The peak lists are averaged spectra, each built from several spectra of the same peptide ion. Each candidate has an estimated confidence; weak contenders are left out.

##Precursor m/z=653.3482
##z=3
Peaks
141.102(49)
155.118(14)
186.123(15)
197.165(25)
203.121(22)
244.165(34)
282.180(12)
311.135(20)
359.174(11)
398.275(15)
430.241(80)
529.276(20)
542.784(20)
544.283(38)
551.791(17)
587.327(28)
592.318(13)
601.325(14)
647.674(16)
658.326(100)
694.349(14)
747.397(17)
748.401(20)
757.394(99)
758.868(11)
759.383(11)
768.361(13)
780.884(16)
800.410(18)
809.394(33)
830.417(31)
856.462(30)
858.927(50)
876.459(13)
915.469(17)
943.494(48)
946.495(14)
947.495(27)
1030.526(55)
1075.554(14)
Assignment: KIVTEGD[+57.0215]KSSVVNNPTGR
Conf.: 35%
Lower-ranked matches: [+57.0215]-KIVTEGDKSSVVNNPTGR (30%); K[+57.0215]IVTEGDKSSVVNNPTGR (20%); KIVTEGDK[+57.0215]SSVVNNPTGR (5%)
Too few site-determining ions to place the modification firmly.
Source protein: Stationary-phase-induced ribosome-associated protein (sra, P68191)
Taxon: Escherichia coli
Fragment annotation (first sequence): 430.241: y(4)+ | 544.283: y(5)+ | 658.326: y(6)+ | 757.394: y(7)+ | 856.462: y(8)+ | 943.494: y(9)+ | 1030.526: y(10)+ | 694.349: y(13)++ | 758.868: y(14)++ | 809.394: y(15)++ | 858.927: y(16)++ | 915.469: y(17)++ | 800.410: b(7)+ | 551.791: b(10)++ | 601.325: b(11)++ | 542.784: b(10)-H2O++ | 592.318: b(11)-H2O++ | 647.674: parent-NH3+++

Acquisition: In terms of species, the sample is from Escherichia coli. The data were collected using HCD fragmentation.